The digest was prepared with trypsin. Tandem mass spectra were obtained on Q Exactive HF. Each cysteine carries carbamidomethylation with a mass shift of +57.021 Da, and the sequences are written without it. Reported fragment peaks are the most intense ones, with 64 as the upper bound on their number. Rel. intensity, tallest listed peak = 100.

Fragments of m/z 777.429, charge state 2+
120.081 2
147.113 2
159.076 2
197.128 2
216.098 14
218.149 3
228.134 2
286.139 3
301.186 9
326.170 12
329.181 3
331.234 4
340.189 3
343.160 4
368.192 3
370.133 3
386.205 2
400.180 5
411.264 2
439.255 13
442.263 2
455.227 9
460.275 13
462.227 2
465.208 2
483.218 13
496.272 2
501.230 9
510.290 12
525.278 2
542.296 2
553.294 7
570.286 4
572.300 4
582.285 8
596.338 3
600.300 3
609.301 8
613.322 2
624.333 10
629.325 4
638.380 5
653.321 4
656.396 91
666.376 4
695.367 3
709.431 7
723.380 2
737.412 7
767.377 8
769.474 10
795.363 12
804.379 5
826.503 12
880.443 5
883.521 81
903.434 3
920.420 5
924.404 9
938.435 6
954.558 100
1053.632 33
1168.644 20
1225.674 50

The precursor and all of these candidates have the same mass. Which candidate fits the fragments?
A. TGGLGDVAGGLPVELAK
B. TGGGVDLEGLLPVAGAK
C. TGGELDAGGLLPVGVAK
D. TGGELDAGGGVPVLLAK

A. Looking at matched b and y ions, we get 19 for A, 6 for B, 4 for C and 5 for D.

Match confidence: 99%
Annotation: y1 147.113, y2 218.149, y3 331.234, y4 460.275, y6 656.396, y7 769.474, y8 826.503, y9 883.521, y9++ 442.263, y10 954.558, y11 1053.632, y12 1168.644, y13 1225.674, b2 159.076, b3 216.098, b4 329.181, b5 386.205, b6 501.230, b7 600.300, y6-H2O 638.380, b5-H2O 368.192, b6-H2O 483.218, b7-H2O 582.285, b8-H2O 653.321, b11-H2O 880.443, a4 301.186, a7 572.300, int(PV) 197.128, int(GGL) 228.134, int(LGD) 286.139, int(PVE) 326.170, int(GLGD) 343.160, int(LPVE) 439.255, int(PVELA) 510.290